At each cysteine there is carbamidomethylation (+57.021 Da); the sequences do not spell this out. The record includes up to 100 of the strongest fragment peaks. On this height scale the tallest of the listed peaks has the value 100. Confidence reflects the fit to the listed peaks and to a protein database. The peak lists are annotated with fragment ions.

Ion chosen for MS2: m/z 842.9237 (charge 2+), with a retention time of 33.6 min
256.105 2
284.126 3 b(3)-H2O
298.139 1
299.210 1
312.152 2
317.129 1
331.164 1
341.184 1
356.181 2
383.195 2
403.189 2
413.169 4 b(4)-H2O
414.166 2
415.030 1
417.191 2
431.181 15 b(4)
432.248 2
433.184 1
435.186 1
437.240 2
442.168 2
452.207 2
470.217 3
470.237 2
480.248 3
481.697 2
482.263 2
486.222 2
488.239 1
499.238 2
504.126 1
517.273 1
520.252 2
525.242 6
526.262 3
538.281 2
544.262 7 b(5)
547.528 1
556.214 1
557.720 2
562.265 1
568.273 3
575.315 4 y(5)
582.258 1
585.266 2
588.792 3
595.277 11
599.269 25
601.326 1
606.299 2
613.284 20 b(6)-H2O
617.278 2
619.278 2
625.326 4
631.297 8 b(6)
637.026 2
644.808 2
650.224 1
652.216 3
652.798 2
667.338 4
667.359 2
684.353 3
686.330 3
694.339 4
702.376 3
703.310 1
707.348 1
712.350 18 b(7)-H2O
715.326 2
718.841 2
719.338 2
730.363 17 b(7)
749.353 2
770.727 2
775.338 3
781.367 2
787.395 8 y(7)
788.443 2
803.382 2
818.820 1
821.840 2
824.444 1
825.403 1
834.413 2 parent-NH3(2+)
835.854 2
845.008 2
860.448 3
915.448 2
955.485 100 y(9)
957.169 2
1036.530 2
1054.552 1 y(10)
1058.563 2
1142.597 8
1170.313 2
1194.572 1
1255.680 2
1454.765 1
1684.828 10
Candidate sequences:
* ETAELSVPAPDSDVVR [90%]
Mods: none | Molecular formula: C71H117N19O28 | Calculated monoisotopic mass: 1683.8315 Da | Error: +0.8 ppm | Bond coverage: 6 of 15 | Protein match: Transcription elongation factor (BruAb1_0578, Q57EH7) | Protein's organism: Brucella abortus | Measured neutral mass: 1683.833 Da

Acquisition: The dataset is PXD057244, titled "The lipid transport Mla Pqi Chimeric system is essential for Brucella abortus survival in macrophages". Sample species: Brucella abortus. Sample conditions: material: cell lysate; extract: Strep-tag affinity pull-down of MpcA (MagStrep XT beads). The enzyme used for digestion was trypsin. Spectra were acquired on timsTOF Pro.